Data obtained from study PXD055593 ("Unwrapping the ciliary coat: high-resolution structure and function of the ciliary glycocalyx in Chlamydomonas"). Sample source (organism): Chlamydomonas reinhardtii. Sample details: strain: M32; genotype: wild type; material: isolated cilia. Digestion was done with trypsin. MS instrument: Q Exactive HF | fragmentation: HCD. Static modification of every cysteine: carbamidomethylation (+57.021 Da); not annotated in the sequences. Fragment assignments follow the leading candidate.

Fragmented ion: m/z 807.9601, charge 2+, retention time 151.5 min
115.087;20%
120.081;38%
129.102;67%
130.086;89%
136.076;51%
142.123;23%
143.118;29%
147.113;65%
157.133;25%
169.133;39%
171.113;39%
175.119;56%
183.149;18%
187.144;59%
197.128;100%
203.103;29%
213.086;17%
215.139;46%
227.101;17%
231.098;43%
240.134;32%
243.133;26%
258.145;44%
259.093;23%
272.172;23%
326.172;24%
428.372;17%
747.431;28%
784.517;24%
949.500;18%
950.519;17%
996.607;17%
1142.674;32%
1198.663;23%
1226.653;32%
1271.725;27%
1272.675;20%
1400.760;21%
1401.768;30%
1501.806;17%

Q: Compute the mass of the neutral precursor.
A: In daltons, 1613.906, from (m/z − 1.00728) × 2.

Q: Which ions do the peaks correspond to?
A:
147.11 → y1 +K
1142.67 → y9
1271.73 → y10 +E
1400.76 → y11 +E
1501.81 → y12 +T
215.14 → b2 +LT
1226.65 → b10
129.10 → y1-18
130.09 → y1-17
258.15 → y2-18
996.61 → y8-17
197.13 → b2-18
326.17 → b3-18
187.14 → a2
1198.66 → a10
203.10 → internal TE-28
213.09 → internal TE-18
231.10 → internal TE
243.13 → internal EL
259.09 → internal EE
1401.77 → y11 M+1

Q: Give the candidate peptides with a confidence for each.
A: LTEEELLRLELEK, 0.99

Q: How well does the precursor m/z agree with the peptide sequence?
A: The theoretical value, m/z 807.9511, yields a relative error of +11.2 ppm.